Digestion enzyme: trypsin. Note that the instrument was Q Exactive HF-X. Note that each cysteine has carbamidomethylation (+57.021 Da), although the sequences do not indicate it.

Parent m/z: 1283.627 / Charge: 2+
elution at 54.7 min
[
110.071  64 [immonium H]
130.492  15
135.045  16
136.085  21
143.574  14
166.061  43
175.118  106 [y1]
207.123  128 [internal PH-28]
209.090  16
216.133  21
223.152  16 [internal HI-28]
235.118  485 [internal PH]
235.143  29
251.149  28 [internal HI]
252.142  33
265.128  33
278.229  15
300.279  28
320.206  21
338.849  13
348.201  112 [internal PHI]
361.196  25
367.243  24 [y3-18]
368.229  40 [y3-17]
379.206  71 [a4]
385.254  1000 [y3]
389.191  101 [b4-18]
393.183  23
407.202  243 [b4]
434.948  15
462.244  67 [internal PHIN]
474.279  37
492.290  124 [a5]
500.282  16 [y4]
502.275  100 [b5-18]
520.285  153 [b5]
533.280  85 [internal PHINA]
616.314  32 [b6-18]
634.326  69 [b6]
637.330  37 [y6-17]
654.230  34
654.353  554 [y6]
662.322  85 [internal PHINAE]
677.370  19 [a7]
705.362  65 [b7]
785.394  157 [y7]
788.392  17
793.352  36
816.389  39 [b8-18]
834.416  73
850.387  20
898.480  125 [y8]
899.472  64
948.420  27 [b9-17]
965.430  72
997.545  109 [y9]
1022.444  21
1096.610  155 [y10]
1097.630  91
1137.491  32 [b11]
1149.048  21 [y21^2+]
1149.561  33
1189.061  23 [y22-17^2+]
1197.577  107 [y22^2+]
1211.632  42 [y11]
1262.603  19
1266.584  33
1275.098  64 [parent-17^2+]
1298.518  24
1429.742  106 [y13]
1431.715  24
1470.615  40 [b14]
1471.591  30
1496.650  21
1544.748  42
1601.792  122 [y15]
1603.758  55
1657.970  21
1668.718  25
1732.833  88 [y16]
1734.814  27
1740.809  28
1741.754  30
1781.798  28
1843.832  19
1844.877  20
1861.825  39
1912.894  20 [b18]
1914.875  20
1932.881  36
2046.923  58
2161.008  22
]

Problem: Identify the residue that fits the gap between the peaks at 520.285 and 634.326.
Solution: With a residue mass of 114.043, asparagine (N) matches the gap of 114.041.

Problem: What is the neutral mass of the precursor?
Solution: 2565.239 Da, the result of (m/z minus 1.00728) times 2.

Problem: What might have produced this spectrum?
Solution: ATPHINAEMGDFADVVLMPGDPLR
Probability: 0.99

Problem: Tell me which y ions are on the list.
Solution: y1, y3, y4, y6, y7, y8, y9, y10, y11, y13, y15, y16, y21 and y22.

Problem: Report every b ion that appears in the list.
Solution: b4, b5, b6, b7, b11, b14 and b18.